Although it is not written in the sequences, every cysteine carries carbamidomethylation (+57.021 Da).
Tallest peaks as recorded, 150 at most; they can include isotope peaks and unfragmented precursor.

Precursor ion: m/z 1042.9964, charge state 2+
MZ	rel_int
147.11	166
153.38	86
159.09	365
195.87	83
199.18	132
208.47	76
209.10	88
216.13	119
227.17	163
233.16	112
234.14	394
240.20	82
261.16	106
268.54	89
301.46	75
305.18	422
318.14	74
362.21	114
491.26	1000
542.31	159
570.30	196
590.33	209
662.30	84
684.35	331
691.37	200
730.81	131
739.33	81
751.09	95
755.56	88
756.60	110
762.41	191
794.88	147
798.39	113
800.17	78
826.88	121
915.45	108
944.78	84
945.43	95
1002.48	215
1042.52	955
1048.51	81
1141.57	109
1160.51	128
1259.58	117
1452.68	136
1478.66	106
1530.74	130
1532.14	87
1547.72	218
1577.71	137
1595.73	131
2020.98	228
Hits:
* LFTAHNNM[Oxidation]TNYATVWASK (99%)
Elemental formula: C93H137N25O28S
Precursor mass error: -0.2 ppm
Share of listed intensity explained: 58%
Cleavages seen: 15 of 17
Residues the ladder does not order: L1-F2, T9-N10
Labelled peaks:
- 147.11: y1
- 234.14: y2
- 305.18: y3
- 491.26: y4
- 590.33: y5
- 691.37: y6
- 762.41: y7
- 826.88: y14++
- 261.16: b2
- 362.21: b3
- 570.30: b5
- 684.35: b6
- 798.39: b7
- 945.43: b8
- 1160.51: b10
- 662.30: b11++
- 216.13: y2-H2O
- 794.88: y14-CH4SO++
- 1259.58: b11-CH4SO
- 739.33: b13-H2O++
- 1530.74: b14-CH4SO
- 1577.71: b14-NH3
- 233.16: a2
- 542.31: a5
- 209.10: AH internal
- 159.09: imm W

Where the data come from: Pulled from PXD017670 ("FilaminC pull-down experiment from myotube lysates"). The study's record names Homo sapiens and Mus musculus. Recorded for this sample: strain: C2 myotubes; material: myotube lysate pull-down eluate (gel band). Protein digestion was performed with trypsin. Analysis was carried out on Q Exactive. Where isotope peaks gave a fragment's charge, it was converted to its singly charged m/z.